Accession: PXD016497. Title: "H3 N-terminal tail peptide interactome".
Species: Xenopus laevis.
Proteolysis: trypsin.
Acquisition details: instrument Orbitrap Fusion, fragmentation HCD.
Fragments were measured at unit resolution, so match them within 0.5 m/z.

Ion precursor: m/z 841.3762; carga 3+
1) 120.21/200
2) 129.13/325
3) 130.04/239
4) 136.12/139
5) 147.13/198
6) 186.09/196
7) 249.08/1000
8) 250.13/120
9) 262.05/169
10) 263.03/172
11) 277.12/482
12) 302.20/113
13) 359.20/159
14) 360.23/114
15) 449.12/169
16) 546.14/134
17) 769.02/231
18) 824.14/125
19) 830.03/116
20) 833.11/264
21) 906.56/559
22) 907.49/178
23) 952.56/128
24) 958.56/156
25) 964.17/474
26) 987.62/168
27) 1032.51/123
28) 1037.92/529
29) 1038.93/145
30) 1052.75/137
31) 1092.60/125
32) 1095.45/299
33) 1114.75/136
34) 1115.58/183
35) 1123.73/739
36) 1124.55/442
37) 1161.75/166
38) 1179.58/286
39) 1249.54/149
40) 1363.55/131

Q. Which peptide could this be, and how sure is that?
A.
- FEGDFDFETANAQFNREELDK 0.99

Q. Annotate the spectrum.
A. 147.13 [y1] | 262.05 [y2] | 1249.54 [y10] | 1363.55 [y11] | 833.11 [y14^2] | 906.56 [y15^2] | 964.17 [y16^2] | 1037.92 [y17^2] | 1095.45 [y18^2] | 1123.73 [y19^2] | 277.12 [b2] | 449.12 [b4] | 129.13 [y1-H2O] | 1032.51 [y8-H2O] | 1114.75 [y19-H2O^2] | 249.08 [a2]

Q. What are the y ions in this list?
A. y1, y2, y10, y11, y14, y15, y16, y17, y18 and y19.

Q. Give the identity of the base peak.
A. At m/z 249.08: a2, corresponding to the first 2 residues (FE), charge 1+, minus CO.

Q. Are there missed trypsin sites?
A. Cleavage was missed after R16, for a total of 1.